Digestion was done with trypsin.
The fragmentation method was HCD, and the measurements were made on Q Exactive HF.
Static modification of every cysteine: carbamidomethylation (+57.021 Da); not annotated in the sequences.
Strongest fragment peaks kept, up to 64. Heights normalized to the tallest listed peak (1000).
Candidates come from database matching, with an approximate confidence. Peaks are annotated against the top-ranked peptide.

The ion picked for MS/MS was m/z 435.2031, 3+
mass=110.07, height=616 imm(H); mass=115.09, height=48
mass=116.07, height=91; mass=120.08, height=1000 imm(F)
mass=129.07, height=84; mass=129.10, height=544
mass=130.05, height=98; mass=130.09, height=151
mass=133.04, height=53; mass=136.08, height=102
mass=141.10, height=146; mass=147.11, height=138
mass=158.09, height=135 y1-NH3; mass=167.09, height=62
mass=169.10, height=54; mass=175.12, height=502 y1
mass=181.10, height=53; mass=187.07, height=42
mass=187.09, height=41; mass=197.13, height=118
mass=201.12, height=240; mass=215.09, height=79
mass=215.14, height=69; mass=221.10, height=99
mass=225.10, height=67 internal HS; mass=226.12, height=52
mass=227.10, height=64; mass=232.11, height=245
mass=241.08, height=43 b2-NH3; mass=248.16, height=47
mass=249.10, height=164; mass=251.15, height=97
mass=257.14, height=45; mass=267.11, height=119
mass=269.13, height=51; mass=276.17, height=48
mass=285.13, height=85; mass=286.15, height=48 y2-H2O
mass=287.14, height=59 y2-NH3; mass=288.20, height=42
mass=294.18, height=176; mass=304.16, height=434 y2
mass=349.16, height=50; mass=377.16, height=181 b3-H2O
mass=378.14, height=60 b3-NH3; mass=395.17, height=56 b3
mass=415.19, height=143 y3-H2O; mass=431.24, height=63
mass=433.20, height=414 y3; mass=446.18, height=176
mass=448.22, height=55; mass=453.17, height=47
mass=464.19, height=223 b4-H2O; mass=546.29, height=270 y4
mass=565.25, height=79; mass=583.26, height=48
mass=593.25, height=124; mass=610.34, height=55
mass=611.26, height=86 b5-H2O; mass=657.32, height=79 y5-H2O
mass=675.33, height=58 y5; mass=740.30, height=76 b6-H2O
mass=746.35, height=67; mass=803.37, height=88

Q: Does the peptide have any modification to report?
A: No modifications to list.

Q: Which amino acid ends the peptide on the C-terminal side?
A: Arginine, written R.

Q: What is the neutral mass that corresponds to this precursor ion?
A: 1302.587 Da, calculated as (m/z − 1.00728) × 3.

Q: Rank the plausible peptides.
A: EQHSFELEER
Match confidence: 98%
Also possible: none

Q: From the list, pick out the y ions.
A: y1, y2, y3, y4 and y5.